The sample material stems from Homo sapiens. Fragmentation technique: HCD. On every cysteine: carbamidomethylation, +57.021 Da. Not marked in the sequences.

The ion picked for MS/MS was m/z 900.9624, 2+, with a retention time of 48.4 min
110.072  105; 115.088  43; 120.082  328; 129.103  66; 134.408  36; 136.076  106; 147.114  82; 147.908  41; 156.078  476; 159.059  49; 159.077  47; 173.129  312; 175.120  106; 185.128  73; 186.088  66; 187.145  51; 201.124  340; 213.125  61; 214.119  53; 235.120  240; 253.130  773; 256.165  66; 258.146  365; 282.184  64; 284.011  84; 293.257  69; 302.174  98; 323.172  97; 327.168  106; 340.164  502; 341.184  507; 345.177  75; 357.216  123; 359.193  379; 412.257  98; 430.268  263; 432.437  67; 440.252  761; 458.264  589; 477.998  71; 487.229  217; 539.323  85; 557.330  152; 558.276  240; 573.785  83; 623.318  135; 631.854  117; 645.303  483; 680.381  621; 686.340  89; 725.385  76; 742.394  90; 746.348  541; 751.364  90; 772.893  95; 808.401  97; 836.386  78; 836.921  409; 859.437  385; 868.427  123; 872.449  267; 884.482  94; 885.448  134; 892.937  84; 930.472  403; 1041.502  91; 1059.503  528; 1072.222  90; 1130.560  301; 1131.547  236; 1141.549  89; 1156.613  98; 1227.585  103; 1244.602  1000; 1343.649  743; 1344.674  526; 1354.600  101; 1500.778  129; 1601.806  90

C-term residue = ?
Residue: histidine (H).

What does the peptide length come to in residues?
Number of residues: 18.

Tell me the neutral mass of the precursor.
Multiplying (m/z − 1.00728) by 2 gives a neutral mass of 1799.910 Da.

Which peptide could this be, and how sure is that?
SLTGVVNAQ[Deamidated]ALTSAFSPH
Certainty: 99%
Alternatives: n/a

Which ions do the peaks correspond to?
{"y12": 1244.602, "y2": 253.130, "b5-H2O": 440.252, "y13": 1343.649, "b5": 458.264, "y7": 746.348, "y10": 1059.503, "b4-H2O": 341.184, "y3": 340.164, "y6": 645.303, "y1": 156.078, "y9": 930.472, "y8": 859.437, "b4": 359.193, "int(TGV)": 258.146, "b2": 201.124, "imm F": 120.082, "a2": 173.129, "y11": 1130.560, "a5": 430.268, "y2-H2O": 235.120, "y5": 558.276, "y4": 487.229, "b6": 557.330, "int(TGVV)": 357.216, "imm H": 110.072, "y12-NH3": 1227.585, "b3": 302.174, "b12": 1156.613, "y10-H2O": 1041.502, "b6-H2O": 539.323, "b8-NH3": 725.385, "int(AL)": 185.128, "int(GVV)": 256.165, "int(NA)": 186.088, "int(VN)": 214.119, "int(TG)": 159.077}

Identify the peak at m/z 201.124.
For m/z 201.124, the assignment is b2: the first 2 residues (SL), charge 1+.

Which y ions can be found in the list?
y1, y2, y3, y4, y5, y6, y7, y8, y9, y10, y11, y12 and y13.

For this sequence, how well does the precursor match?
Theoretical m/z 900.9600; mass error +2.7 ppm.

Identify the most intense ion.
m/z 1244.602 is identified as y12, representing the last 12 residues (NAQALTSAFSPH), charge 1+.